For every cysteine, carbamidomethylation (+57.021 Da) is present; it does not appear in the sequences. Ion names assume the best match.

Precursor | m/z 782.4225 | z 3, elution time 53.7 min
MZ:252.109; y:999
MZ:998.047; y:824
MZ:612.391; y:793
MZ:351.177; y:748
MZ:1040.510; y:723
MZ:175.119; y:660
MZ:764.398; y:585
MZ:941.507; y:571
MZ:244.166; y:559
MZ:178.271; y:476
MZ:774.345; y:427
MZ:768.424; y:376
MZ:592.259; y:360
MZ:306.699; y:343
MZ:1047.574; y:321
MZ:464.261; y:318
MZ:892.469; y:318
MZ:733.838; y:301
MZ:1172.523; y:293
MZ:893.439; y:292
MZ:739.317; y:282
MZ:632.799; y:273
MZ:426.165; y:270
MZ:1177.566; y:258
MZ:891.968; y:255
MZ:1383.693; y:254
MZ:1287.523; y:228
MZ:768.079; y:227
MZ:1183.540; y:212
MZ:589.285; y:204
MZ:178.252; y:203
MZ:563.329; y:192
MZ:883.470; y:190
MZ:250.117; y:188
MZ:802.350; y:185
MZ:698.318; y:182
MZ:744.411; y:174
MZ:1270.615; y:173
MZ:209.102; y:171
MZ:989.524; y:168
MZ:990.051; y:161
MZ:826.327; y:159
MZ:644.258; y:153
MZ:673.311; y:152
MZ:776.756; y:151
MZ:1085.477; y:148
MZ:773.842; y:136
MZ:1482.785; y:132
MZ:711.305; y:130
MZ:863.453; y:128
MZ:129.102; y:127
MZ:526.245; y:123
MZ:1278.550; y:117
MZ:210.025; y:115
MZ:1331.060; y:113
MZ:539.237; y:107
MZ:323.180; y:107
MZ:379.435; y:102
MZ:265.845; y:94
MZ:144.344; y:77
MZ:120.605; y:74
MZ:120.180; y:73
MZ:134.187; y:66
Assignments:
mz,ion
175.119,y1
612.391,y5
306.699,y5++
891.968,y16++
941.507,y17++
998.047,y18++
1047.574,y19++
744.411,y20+++
252.109,b2
351.177,b3
464.261,b4
563.329,b5
989.524,y18-NH3++
323.180,a3
776.756,prec-NH3+++
892.469,y16++ 13C
Proposed sequence: (carb)-AHVIVMAATNRPNSIDPALRR (35%); alternatively other (65%)

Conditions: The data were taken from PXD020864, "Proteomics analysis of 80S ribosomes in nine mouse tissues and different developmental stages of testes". Species: Mus musculus. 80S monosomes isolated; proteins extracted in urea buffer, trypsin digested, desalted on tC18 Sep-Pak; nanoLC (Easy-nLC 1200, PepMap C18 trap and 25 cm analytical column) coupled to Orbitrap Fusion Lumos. Sample details: material: liver; time: adult; extract: 80S ribosome (monosome) proteins. The proteins underwent trypsin digestion. Note that the data were acquired on Orbitrap Fusion Lumos with HCD fragmentation.